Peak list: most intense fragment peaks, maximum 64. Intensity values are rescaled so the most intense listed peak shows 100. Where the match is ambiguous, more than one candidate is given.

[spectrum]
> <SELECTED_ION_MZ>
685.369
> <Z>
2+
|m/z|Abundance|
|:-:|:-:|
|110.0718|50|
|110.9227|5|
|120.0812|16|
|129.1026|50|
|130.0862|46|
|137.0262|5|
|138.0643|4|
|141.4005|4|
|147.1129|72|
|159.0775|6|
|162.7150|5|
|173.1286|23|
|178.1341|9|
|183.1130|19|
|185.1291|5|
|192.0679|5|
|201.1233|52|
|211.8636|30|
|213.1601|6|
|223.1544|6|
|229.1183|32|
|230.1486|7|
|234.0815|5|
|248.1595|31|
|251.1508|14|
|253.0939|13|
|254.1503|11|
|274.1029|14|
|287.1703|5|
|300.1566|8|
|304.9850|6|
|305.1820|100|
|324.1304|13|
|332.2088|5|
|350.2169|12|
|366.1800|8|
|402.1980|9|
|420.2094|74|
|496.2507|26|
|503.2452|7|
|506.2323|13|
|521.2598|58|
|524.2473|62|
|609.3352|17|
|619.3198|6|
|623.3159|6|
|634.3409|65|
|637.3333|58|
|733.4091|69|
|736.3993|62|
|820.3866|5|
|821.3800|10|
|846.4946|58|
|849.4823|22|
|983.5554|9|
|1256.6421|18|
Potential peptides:
1. LSADHLVITN[Deamidated]GTK (near certain, 99%)
PTMs: deamidation on N10
Formula: C59H100N16O21
Monoisotopic mass: 1368.7249 Da
Bonds covered: 11 of 12
Source protein: Phenylalanine--tRNA ligase beta subunit (pheT, P17922)
Position in protein: 306-318
Measured neutral mass: 1368.723 Da
Order not shown by the fragments: A3-D4
Peak annotations: {"H immonium": 110.0718, "y1-H2O": 129.1026, "y1-NH3": 130.0862, "y1": 147.1129, "internal-SA": 159.0775, "a2": 173.1286, "b2-H2O": 183.1130, "b2": 201.1233, "internal-LV": 213.1601, "internal-HL-CO": 223.1544, "y2-H2O": 230.1486, "y2": 248.1595, "internal-HL": 251.1508, "internal-DH": 253.0939, "b3-H2O": 254.1503, "internal-SAD": 274.1029, "y3-H2O": 287.1703, "y3": 305.1820, "internal-ADH": 324.1304, "internal-HLV": 350.2169, "internal-DHL": 366.1800, "y4-H2O": 402.1980, "y4": 420.2094, "a5": 496.2507, "y5-H2O": 503.2452, "b5-H2O": 506.2323, "y5": 521.2598, "b5": 524.2473, "a6": 609.3352, "b6-H2O": 619.3198, "y6": 634.3409, "b6": 637.3333, "y7": 733.4091, "b7": 736.3993, "y8": 846.4946, "b8": 849.4823, "y9": 983.5554, "y12": 1256.6421}

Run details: Sample species: Bacillus subtilis subsp. subtilis str. 168. Experimental condition: strain: 168. Peptides were generated by digestion with trypsin. Which instrument? Q Exactive.